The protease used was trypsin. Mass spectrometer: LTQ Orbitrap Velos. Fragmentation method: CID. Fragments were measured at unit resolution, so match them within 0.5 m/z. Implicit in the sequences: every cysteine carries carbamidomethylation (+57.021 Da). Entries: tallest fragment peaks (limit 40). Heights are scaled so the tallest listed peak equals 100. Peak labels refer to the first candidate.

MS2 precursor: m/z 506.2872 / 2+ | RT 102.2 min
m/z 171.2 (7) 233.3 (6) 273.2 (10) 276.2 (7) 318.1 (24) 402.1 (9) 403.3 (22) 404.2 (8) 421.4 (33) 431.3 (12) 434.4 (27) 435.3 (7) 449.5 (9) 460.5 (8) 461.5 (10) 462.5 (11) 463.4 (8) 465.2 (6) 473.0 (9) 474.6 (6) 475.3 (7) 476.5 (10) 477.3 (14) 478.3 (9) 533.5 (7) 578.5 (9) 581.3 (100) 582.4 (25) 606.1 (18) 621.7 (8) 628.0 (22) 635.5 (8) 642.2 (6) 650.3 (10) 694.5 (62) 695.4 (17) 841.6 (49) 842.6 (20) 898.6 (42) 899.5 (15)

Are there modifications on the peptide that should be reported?
No, none to report.

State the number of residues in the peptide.
It contains 8 residues.

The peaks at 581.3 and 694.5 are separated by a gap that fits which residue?
The gap comes to 113.2. The residue that fits is leucine or isoleucine (L/I), residue mass 113.1.

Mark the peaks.
b2 (171.2) | b3 (318.1) | y6^2+ (421.4) | b4 (431.3) | y3 (434.4) | y3 iso1 (435.3) | b5 (578.5) | y4 (581.3) | y4 iso1 (582.4) | y5 (694.5) | y5 iso1 (695.4) | y6 (841.6) | y6 iso1 (842.6) | y7 (898.6) | y7 iso1 (899.5)

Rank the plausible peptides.
LGFLFWTK (near certain, 99%)

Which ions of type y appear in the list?
y3, y4, y5, y6 and y7.

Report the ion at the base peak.
Ion y4 is the peak at m/z 581.3: the last 4 residues (FWTK), charge 1+.

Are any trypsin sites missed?
None were missed.

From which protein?
Glycerophosphoryl diester phosphodiesterase (glpQ, Q600Y6, Mesomycoplasma hyopneumoniae), residues 164 to 171.